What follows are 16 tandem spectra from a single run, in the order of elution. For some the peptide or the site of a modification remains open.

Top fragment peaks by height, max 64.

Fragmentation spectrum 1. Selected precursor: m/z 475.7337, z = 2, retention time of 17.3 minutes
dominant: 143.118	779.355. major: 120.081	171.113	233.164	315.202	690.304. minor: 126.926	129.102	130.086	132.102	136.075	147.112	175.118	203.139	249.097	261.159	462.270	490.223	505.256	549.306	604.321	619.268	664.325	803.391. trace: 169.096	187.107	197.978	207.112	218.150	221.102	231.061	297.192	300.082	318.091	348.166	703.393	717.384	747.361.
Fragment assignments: 147.112: y1 +K | 218.150: y2 +A | 315.202: y3 +P | 462.270: y4 +F | 549.306: y5 +S | 664.325: y6 +D | 779.355: y7 +D | 171.113: b2 +AV | 129.102: y1-H2O | 130.086: y1-NH3 | 297.192: y3-H2O | 143.118: a2 | 169.096: PA internal | 231.061: DD internal | 300.082: DDS-H2O internal | 318.091: DDS internal | 120.081: F immonium
Match: AVDDSFPAK as its M+1 isotope (90%)
Modified residues: none; Matched intensity: 66%; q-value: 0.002; Protein match: Uncharacterized protein (AWC38_SpisGene1996, A0A2B4SX12); Residues: 214-222

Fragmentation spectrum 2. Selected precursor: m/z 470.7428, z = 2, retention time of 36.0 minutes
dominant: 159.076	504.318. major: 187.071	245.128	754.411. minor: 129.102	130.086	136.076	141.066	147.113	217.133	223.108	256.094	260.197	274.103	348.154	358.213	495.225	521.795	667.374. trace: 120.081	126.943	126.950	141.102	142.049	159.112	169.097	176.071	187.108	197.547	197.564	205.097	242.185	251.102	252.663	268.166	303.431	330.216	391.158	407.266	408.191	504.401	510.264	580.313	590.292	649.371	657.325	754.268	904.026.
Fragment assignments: 147.113: y1 +K | 260.197: y2 +I | 407.266: y3 +F | 504.318: y4 +P | 252.663: y4++ | 667.374: y5 +Y | 754.411: y6 +S | 187.071: b2 +DA | 274.103: b3 +S | 129.102: y1-H2O | 130.086: y1-NH3 | 242.185: y2-H2O | 256.094: b3-H2O | 159.076: a2 | 217.133: PF-CO internal | 223.108: SY-CO internal | 245.128: PF internal | 251.102: SY internal | 348.154: SYP internal | 358.213: PFI internal | 408.191: YPF internal | 495.225: SYPF internal | 120.081: F immonium | 136.076: Y immonium
Match: DASYPFIK (50%); else DASYPFLK (50%)
The sequence fits with Ile and with Leu.

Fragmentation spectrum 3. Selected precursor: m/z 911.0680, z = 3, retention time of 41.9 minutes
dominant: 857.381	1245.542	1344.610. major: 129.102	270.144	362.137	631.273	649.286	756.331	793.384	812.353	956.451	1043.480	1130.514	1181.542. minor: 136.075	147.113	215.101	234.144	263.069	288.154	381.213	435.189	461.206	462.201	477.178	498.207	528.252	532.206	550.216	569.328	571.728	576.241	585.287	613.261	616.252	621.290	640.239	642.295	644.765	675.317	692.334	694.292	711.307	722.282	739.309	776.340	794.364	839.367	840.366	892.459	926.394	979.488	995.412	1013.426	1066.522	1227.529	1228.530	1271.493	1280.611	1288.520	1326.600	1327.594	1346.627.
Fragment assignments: 147.113: y1 +K | 234.144: y2 +S | 381.213: y3 +F | 528.252: y4 +M(ox) | 642.295: y5 +N | 756.331: y6 +N | 857.381: y7 +T | 956.451: y8 +V | 1043.480: y9 +S | 1130.514: y10 +S | 1245.542: y11 +D | 1344.610: y12 +V | 288.154: b3 +STV | 1288.520: b12 | 129.102: y1-H2O | 692.334: y6-CH4SO | 739.309: y6-NH3 | 793.384: y7-CH4SO | 839.367: y7-H2O | 979.488: y9-CH4SO | 1066.522: y10-CH4SO | 1181.542: y11-CH4SO | 1227.529: y11-H2O | 1280.611: y12-CH4SO | 1326.600: y12-H2O | 1327.594: y12-NH3 | 270.144: b3-H2O | 1271.493: b12-NH3 | 215.101: DV internal | 477.178: TNNM(ox) internal | 136.075: Y immonium | 1228.530: y11-H2O 13C
Match: STVMDVYNSM(diox)AGVVDSSVTNNM(ox)FSK (50%); else STVM(diox)DVYNSMAGVVDSSVTNNM(ox)FSK (35%)
These differ only in where the modification sits.

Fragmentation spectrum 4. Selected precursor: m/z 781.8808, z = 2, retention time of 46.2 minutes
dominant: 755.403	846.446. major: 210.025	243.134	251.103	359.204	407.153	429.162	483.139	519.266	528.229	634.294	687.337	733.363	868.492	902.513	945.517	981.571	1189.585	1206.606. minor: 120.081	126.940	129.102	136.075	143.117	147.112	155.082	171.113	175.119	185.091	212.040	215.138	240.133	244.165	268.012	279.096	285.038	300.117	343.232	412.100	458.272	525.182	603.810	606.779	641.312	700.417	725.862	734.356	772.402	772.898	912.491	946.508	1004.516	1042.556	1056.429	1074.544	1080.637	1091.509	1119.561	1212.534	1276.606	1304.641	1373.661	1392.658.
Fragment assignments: 175.119: y1 +R | 519.266: y4 +AWS | 634.294: y5 +D | 733.363: y6 +V | 846.446: y7 +I | 945.517: y8 +V | 1074.544: y9 +E | 1189.585: y10 +D | 1276.606: y11 +S | 1373.661: y12 +P | 687.337: y12++ | 300.117: PSD internal | 429.162: PSDE internal | 528.229: PSDEV internal | 641.312: PSDEVI internal
Match: TSPSDEVIVDAWSR as its M+1 isotope (99%)
Modified residues: none; Matched intensity: 30%; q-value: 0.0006

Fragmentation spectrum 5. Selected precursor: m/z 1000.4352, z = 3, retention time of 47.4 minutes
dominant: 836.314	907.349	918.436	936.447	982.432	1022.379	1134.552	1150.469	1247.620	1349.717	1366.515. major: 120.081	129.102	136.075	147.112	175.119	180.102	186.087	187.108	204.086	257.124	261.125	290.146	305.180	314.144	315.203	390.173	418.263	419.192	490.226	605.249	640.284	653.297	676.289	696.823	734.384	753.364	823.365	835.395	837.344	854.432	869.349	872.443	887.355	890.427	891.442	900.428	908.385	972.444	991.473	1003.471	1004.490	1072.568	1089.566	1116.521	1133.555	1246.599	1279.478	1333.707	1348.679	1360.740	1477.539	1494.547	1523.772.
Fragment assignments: 175.119: y1 +R | 290.146: y2 +D | 419.192: y3 +E | 490.226: y4 +A | 605.249: y5 +D | 676.289: y6 +A | 836.314: y7 +C(cam) | 907.349: y8 +A | 1022.379: y9 +D | 1279.478: y11 +EQ | 1366.515: y12 +S | 1494.547: y13 +Q | 261.125: b2 +LM(ox) | 390.173: b3 +E | 1003.471: b8 | 696.823: b11++ +FQN | 753.364: b12++ +L | 1477.539: y13-NH3 | 120.081: F immonium
Match: LM(ox)EEKNELFQNLQSEQDAC(cam)ADAEDR (99%)
Modified residues: oxidation on M2 and carbamidomethylation on C19; Matched intensity: 35%; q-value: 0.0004; Protein match: Myosin heavy chain, striated muscle (AWC38_SpisGene5058, A0A2B4SM05); Residues: 867-891

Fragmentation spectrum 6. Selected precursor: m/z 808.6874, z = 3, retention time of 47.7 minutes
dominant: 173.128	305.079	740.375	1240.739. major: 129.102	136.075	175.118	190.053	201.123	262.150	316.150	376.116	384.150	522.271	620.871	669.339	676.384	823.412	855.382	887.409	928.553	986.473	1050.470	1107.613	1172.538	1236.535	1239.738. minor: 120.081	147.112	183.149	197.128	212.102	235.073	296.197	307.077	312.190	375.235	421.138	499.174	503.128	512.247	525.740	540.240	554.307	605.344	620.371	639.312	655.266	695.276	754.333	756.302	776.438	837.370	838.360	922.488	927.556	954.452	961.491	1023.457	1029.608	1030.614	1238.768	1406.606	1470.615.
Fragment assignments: 175.118: y1 +R | 262.150: y2 +S | 375.235: y3 +I | 887.409: y7 | 1050.470: y8 +Y | 525.740: y8++ | 1236.535: y10 +GE | 1470.615: y12 +SM(ox) | 201.123: b2 +TV | 316.150: b3 +D | 855.382: b9 | 954.452: b10 +V | 1406.606: y12-CH4SO | 837.370: b9-H2O | 838.360: b9-NH3 | 173.128: a2 | 384.150: DPNG internal | 421.138: SM(ox)GE internal | 540.240: PNGDGV internal | 120.081: F immonium | 136.075: Y immonium
Match: TVDPNGDGVVSM(ox)GEYM(diox)AFMISR (50%); else TVDPNGDGVVSMGEYM(diox)AFM(ox)ISR (20%); else TVDPNGDGVVSM(ox)GEYMAFM(diox)ISR (20%)
These differ only in where the modification sits.
Protein match: Spectrin alpha chain, non-erythrocytic 1 (Sptan1, A0A2B4S4N9); Residues: 2419-2440

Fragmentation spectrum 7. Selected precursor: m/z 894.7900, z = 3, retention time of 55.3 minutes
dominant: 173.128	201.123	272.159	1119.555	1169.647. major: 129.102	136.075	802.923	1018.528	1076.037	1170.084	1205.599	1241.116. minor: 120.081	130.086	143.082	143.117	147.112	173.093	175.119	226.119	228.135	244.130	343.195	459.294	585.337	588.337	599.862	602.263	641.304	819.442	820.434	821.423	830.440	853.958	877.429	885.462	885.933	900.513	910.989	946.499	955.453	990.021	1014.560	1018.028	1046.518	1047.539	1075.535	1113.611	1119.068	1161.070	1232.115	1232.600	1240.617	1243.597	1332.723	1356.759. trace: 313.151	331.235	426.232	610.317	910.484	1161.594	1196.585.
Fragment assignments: 147.112: y1 +K | 331.235: y3 +AL | 459.294: y5 +GA | 588.337: y6 +E | 900.513: y9 +AQL | 1014.560: y10 +N | 1113.611: y11 +V | 1356.759: y13 +DK | 910.989: y17++ | 946.499: y18++ +A | 990.021: y19++ +S | 1018.528: y20++ +G | 1076.037: y21++ +D | 1119.555: y22++ +S | 1170.084: y23++ +T | 1205.599: y24++ +A | 1241.116: y25++ +A | 201.123: b2 +SI | 272.159: b3 +A | 343.195: b4 +A | 129.102: y1-H2O | 130.086: y1-NH3 | 1161.070: y23-H2O++ | 1196.585: y24-H2O++ | 1232.115: y25-H2O++ | 1232.600: y25-NH3++ | 426.232: b5-H2O | 173.128: a2 | 143.082: AA internal | 173.093: AT internal | 244.130: DK internal | 136.075: Y immonium
Match: SIAATSDGSAN(deam)SYVDKVNAQLEGAALK as its M+1 isotope (80%); else SIAATSDGSANSYVDKVNAQLEGAALK as its M+2 isotope (5%)
Either deamidation, or the instrument picked a heavier isotope.

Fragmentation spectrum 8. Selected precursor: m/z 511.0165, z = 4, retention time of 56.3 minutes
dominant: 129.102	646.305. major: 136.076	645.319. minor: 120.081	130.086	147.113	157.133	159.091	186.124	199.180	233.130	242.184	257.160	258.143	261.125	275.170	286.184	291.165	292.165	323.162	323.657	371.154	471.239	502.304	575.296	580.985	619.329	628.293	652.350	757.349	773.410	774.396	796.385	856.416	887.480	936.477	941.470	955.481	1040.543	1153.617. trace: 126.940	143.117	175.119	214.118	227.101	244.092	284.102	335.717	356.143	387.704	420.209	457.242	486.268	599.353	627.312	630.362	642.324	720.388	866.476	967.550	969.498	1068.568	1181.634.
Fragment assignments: 147.113: y1 +K | 275.170: y2 +Q | 645.319: y6 | 323.162: y6++ | 773.410: y7 +K | 936.477: y8 +Y | 575.296: y10++ +NV | 261.125: b2 +M(ox)L | 502.304: b4 +KI | 599.353: b5 +P | 129.102: y1-H2O | 130.086: y1-NH3 | 257.160: y2-H2O | 258.143: y2-NH3 | 627.312: y6-H2O | 628.293: y6-NH3 | 233.130: a2 | 371.154: PGTD internal | 136.076: Y immonium
Match: M(ox)LKIPYENVYKPGTDQK as its M+1 isotope (98%)
Modified residues: oxidation on M1; Matched intensity: 48%; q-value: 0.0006; Protein match: Failed axon connections-like (FAXC, A0A2B4RTU5); Residues: 95-111

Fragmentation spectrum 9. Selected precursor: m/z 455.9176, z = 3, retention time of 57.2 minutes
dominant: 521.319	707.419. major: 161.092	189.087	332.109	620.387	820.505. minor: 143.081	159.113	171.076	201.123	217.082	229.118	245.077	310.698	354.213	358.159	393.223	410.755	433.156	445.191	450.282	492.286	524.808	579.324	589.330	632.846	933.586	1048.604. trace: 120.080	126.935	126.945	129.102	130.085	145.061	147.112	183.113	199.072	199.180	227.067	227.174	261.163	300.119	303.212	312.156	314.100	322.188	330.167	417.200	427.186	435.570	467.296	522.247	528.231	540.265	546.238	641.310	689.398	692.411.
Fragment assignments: 147.112: y1 +K | 303.212: y2 +R | 450.282: y3 +F | 521.319: y4 +A | 261.163: y4++ | 620.387: y5 +V | 310.698: y5++ | 707.419: y6 +S | 354.213: y6++ | 820.505: y7 +L | 410.755: y7++ | 933.586: y8 +L | 467.296: y8++ | 1048.604: y9 +D | 524.808: y9++ | 589.330: y10++ +E | 393.223: y10+++ | 632.846: y11++ +S | 189.087: b2 +TS | 433.156: b4 +ED | 546.238: b5 +L | 129.102: y1-H2O | 130.085: y1-NH3 | 171.076: b2-H2O | 300.119: b3-H2O | 528.231: b5-H2O | 641.310: b6-H2O | 161.092: a2 | 183.113: LS-H2O internal | 199.072: SE-H2O internal | 199.180: LL-CO internal | 201.123: LS internal | 217.082: SE internal | 227.067: ED-H2O internal | 227.174: LL internal | 229.118: DL internal | 245.077: ED internal | 314.100: SED-H2O internal | 332.109: SED internal | 358.159: EDL internal | 445.191: SEDL internal | 120.080: F immonium
Match: TSEDLLSVAFRK (75%)

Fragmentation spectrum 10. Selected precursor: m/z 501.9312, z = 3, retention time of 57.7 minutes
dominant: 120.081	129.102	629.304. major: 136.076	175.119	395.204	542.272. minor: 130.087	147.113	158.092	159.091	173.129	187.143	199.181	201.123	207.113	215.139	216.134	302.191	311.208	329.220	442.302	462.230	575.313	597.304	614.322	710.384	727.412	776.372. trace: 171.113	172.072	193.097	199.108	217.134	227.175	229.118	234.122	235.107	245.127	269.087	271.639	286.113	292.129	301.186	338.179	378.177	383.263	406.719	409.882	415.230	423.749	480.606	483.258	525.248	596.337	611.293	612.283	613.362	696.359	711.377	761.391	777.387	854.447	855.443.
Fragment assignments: 175.119: y1 +R | 338.179: y2 +Y | 395.204: y3 +G | 542.272: y4 +F | 271.639: y4++ | 629.304: y5 +S | 776.372: y6 +F | 216.134: b2 +SK | 329.220: b3 +L | 442.302: b4 +I | 613.362: b6 +GN | 727.412: b7 +N | 158.092: y1-NH3 | 378.177: y3-NH3 | 525.248: y4-NH3 | 611.293: y5-H2O | 612.283: y5-NH3 | 199.108: b2-NH3 | 311.208: b3-H2O | 596.337: b6-NH3 | 710.384: b7-NH3 | 171.113: IG internal | 172.072: GN internal | 199.181: LI-CO internal | 207.113: FS-CO internal | 227.175: LI internal | 235.107: FS internal | 286.113: GNN internal | 292.129: SFG internal | 120.081: F immonium | 136.076: Y immonium
Match: SKLIGNNFSFGYR as its M+1 isotope (98%)
Modified residues: none; Matched intensity: 69%; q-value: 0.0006; Protein match: Voltage-dependent anion-selective channel protein 2 (VDAC2, A0A2B4RHR9); Residues: 179-191

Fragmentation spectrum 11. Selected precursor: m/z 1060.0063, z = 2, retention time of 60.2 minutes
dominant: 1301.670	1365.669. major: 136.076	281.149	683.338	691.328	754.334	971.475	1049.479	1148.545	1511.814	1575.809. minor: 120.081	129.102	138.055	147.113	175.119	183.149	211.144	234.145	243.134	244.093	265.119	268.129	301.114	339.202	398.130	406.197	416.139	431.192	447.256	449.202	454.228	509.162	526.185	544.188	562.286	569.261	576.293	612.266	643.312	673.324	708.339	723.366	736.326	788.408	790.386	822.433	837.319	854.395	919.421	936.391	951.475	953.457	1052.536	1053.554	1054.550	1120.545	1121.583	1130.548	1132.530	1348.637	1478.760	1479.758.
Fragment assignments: 147.113: y1 +K | 234.145: y2 +S | 447.256: y4 +NV | 576.293: y5 +E | 723.366: y6 +F | 822.433: y7 +V | 951.475: y8 +E | 1121.583: y10 +GL | 1365.669: y12 +PM(ox) | 683.338: y12++ | 1478.760: y13 +I | 1575.809: y14 +P | 788.408: y14++ | 244.093: b3 +GAD | 416.139: b5 +N(deam)G | 754.334: b8 +QPI | 129.102: y1-H2O | 1301.670: y12-CH4SO | 1348.637: y12-NH3 | 1511.814: y14-CH4SO | 398.130: b5-H2O | 526.185: b6-H2O | 736.326: b8-H2O | 301.114: N(deam)GQ internal | 339.202: QPI internal | 643.312: PM(ox)GLEV internal | 120.081: F immonium | 1479.758: y13 13C
Match: GADN(deam)GQPIPM(ox)GLEVFENVSK (95%)
Modified residues: deamidation on N4 and oxidation on M10; Matched intensity: 52%; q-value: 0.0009

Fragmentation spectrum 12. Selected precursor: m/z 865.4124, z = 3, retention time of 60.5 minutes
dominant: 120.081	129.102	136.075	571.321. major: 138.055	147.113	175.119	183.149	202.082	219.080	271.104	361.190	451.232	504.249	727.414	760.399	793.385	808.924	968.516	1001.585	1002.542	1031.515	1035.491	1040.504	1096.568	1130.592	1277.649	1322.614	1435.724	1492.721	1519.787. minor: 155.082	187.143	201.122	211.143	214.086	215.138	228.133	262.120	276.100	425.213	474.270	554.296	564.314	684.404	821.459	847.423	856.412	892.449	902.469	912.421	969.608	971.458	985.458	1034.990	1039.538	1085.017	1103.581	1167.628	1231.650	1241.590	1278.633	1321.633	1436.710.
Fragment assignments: none made
Match: no confident match

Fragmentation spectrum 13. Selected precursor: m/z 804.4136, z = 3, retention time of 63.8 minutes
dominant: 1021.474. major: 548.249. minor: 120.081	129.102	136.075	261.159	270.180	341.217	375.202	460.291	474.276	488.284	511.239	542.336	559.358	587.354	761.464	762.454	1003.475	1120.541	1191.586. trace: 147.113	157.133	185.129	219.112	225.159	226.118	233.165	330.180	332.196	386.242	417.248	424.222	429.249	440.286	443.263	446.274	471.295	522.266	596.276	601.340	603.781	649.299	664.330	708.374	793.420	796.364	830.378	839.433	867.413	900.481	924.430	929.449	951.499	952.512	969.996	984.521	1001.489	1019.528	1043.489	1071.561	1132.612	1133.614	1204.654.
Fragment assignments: 147.113: y1 +K | 761.464: y7 | 1019.528: y9 +EE | 1132.612: y10 +L | 596.276: b6 | 830.378: b8 +YA | 929.449: b9 +V | 1043.489: b10 +N | 603.781: b11++ +Y | 129.102: y1-H2O | 136.075: Y immonium | 1133.614: y10 13C
Match: HTGSNVYAVNYALEEPGAYILK as its M+2 isotope (85%)
Modified residues: none; Matched intensity: 14%; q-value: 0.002

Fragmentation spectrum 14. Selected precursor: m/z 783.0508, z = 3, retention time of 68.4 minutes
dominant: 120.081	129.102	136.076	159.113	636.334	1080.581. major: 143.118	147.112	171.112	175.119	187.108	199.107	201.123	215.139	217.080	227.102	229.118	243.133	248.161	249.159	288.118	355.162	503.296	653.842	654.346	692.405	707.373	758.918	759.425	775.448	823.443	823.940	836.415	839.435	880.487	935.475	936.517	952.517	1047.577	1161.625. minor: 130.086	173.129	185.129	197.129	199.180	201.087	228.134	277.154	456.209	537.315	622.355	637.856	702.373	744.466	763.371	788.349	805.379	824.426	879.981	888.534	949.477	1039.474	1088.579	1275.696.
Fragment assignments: 147.112: y1 +K | 248.161: y2 +T | 636.334: y6 | 707.373: y7 +A | 836.415: y8 +E | 935.475: y9 +V | 763.371: y21+++ | 171.112: b2 +GI | 129.102: y1-H2O | 130.086: y1-NH3 | 143.118: a2 | 355.162: EAPG internal | 120.081: F immonium | 136.076: Y immonium
Match: GITDLDFYIGDEAVEAPGYATK as its M+2 isotope (90%)
Modified residues: none; Matched intensity: 32%; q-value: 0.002

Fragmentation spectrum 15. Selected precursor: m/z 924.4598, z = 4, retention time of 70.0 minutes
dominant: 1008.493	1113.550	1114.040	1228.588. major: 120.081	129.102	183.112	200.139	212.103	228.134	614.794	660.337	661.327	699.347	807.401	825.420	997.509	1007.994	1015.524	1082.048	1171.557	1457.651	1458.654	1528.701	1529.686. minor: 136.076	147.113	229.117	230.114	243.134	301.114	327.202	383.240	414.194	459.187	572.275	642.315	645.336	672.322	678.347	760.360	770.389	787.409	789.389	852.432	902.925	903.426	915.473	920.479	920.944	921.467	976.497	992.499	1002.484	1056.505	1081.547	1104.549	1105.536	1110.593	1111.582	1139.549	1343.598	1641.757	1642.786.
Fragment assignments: 147.113: y1 +K | 1056.505: y10 | 902.925: y16++ | 1007.994: y18++ +PI | 1113.550: y20++ +PN | 230.114: b2 +QT | 678.347: b6 | 825.420: b7 +F | 129.102: y1-H2O | 1081.547: y20-CH4SO++ | 212.103: b2-H2O | 660.337: b6-H2O | 661.327: b6-NH3 | 807.401: b7-H2O | 921.467: b8-NH3 | 301.114: EGN internal | 120.081: F immonium | 136.076: Y immonium | 903.426: y16++ 13C | 1008.493: y18++ 13C | 1082.048: y20-CH4SO++ 13C
Match: QTYTLAFIEGNLDPNPITFKEQDGM(ox)DFAATTVK as its M+3 isotope (50%); else QTYTLAFIEGNLDPN(deam)PITFKEQDGM(ox)DFAATTVK as its M+2 isotope (35%)
Either deamidation, or the instrument picked a heavier isotope.

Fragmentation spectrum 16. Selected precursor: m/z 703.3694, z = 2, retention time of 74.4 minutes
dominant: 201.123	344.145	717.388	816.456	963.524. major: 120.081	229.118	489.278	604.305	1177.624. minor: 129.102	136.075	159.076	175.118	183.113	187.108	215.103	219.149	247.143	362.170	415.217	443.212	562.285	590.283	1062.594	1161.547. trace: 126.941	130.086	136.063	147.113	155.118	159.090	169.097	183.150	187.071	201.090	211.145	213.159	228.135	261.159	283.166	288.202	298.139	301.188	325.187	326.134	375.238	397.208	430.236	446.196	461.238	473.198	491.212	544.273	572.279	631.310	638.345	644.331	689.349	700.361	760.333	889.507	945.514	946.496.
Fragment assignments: 175.118: y1 +R | 288.202: y2 +L | 375.238: y3 +S | 489.278: y4 +N | 604.305: y5 +D | 717.388: y6 +L | 816.456: y7 +V | 963.524: y8 +F | 1062.594: y9 +V | 1177.624: y10 +D | 229.118: b2 +N(deam)L | 344.145: b3 +D | 443.212: b4 +V | 590.283: b5 +F | 689.349: b6 +V | 700.361: y6-NH3 | 945.514: y8-H2O | 946.496: y8-NH3 | 326.134: b3-H2O | 201.123: a2 | 415.217: a4 | 562.285: a5 | 187.108: DV-CO internal | 213.159: VL internal | 215.103: DV internal | 219.149: VF-CO internal | 247.143: VF internal | 362.170: DVF internal | 461.238: DVFV internal | 120.081: F immonium
Match: N(deam)LDVFVLDNSLR (99%)
Modified residues: deamidation on N1; Matched intensity: 85%; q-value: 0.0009

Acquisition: Proteins were cut into peptides with trypsin. Acquired with HCD fragmentation.